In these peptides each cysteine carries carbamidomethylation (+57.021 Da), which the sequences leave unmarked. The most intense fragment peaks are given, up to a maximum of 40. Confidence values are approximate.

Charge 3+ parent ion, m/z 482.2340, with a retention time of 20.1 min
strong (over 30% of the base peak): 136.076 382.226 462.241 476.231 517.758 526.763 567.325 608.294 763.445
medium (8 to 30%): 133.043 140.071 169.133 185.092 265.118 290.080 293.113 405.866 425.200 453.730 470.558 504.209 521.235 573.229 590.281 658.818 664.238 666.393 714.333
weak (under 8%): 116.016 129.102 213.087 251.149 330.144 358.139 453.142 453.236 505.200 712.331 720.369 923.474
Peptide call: QTYECPVYRTK
Reliability: 99%
Modified residues: only the fixed ones
Chemical formula: C63H97N17O20S
Monoisotopic mass: 1443.6816 Da
Matched intensity: 82%
Bond coverage: 7 of 10
Residues the ladder does not order: Y8-K11
Matched peaks: y1-H2O 129.102; imm C(cam) 133.043; imm Y 136.076; b2-NH3 213.087; internal TY 265.118; internal EC 290.080; internal YE 293.113; y6++ 382.226; y9+++ 405.866; internal YEC 453.142; y7-H2O++ 453.236; y7-NH3++ 453.730; y7++ 462.241; precursor-H2O+++ 476.231; b4-H2O 504.209; y8-H2O++ 517.758; y8++ 526.763; y4 567.325; y9++ 608.294; y10++ 658.818; b5-H2O 664.238; y5 666.393; y6 763.445; y7 923.474

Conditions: The method of fragmentation was HCD. The peptides are synthetic standards.